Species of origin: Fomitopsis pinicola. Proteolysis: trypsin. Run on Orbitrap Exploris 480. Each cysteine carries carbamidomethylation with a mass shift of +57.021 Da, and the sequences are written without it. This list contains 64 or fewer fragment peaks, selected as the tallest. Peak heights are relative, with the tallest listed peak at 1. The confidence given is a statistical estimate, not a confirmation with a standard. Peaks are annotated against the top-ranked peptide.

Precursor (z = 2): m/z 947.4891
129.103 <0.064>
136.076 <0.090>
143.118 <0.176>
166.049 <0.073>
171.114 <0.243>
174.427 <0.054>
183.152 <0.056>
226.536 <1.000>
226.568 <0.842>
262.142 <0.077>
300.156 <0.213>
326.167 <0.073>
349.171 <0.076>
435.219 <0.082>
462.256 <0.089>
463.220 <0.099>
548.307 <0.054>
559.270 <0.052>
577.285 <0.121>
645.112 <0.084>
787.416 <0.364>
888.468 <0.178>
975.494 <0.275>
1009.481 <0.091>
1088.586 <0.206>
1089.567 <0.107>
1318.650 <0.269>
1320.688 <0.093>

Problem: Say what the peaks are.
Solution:
ion	m/z
y2 +DK	262.142
y3 +S	349.171
y4 +L	462.256
y5 +D	577.285
y7 +PI	787.416
y8 +T	888.468
y9 +S	975.494
y10 +I	1088.586
b2 +AV	171.114
b3 +E	300.156
b4 +Y	463.220
y1-H2O	129.103
y5-H2O	559.270
b10-H2O	1089.567
a2	143.118
imm Y	136.076

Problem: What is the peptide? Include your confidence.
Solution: AVEYLTEISTPIDLSDK
Confidence in the match: 0.99

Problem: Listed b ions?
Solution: b2, b3 and b4.

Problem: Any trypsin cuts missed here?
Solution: None.

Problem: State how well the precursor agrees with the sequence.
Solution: The m/z calculates to 947.4882, so the error is +0.9 ppm.